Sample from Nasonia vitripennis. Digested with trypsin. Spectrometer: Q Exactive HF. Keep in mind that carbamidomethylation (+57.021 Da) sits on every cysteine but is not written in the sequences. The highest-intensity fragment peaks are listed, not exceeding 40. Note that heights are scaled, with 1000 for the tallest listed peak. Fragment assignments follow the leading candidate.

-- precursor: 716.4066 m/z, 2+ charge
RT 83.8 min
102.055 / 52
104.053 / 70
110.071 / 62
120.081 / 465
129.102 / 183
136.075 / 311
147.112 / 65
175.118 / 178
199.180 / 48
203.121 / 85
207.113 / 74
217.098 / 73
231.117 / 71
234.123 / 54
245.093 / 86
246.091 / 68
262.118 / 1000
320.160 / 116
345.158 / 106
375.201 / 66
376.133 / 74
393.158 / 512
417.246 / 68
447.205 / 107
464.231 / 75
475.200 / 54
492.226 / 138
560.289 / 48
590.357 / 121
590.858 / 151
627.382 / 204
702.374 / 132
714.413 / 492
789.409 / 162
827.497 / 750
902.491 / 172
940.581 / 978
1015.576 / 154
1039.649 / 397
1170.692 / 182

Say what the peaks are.
ion	m/z
b2	262.118
y8	940.581
y7	827.497
b3	393.158
y6	714.413
imm F	120.081
y9	1039.649
y5	627.382
y10	1170.692
y1	175.118
b4	492.226
int(NMV)	345.158
b2-NH3	245.093
int(MV-CO)	203.121
a4	464.231
b3-NH3	376.133
int(MV)	231.117
imm M	104.053
int(NM)	246.091
y3	417.246
b4-NH3	475.200
a2	234.123
imm E	102.055

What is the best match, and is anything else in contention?
FNMVIISPILER - 99%